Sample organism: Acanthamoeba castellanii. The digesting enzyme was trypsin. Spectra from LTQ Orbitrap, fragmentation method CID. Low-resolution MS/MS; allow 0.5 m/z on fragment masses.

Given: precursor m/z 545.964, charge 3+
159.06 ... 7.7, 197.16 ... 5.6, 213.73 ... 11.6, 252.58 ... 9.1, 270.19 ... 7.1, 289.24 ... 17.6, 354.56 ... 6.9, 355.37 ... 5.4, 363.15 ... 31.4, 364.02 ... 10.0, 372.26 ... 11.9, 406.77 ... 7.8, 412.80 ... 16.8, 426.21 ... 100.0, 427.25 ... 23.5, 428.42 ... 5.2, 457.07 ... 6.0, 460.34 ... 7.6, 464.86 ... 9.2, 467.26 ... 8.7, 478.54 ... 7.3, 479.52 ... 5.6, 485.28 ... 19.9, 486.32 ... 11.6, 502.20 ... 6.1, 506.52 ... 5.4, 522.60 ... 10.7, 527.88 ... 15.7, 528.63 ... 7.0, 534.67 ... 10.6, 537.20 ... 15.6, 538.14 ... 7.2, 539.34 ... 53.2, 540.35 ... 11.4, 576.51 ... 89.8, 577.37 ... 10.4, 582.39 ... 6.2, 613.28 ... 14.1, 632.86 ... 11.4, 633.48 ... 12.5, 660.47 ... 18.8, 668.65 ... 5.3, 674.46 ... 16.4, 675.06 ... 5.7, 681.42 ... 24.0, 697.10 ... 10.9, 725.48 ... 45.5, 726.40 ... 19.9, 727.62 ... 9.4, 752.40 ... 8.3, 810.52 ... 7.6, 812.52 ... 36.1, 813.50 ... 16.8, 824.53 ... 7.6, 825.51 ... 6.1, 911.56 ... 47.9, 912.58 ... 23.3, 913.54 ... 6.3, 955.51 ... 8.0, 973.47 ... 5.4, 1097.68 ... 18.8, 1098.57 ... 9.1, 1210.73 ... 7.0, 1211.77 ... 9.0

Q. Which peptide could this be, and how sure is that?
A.
- AGDKLPVMVWIHGGR, 0.99

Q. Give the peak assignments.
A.
289.24 y3
426.21 y4
213.73 y4++
539.34 y5
270.19 y5++
725.48 y6
363.15 y6++
824.53 y7
412.80 y7++
955.51 y8
478.54 y8++
527.88 y9++
576.51 y10++
632.86 y11++
697.10 y12++
522.60 y14+++
372.26 b4
485.28 b5
582.39 b6
681.42 b7
812.52 b8
406.77 b8++
911.56 b9
1097.68 b10
1210.73 b11
674.46 b12++
467.26 b5-H2O
159.06 immonium W
427.25 y4 iso1
540.35 y5 iso1
726.40 y6 iso1
813.50 b8 iso1
912.58 b9 iso1
1098.57 b10 iso1

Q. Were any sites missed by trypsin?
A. 1; cleavage was missed after K4.

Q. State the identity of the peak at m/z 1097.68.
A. m/z 1097.68 is b10: the first 10 residues (AGDKLPVMVW), charge 1+.

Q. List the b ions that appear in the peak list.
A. b4, b5, b6, b7, b8, b9, b10, b11 and b12.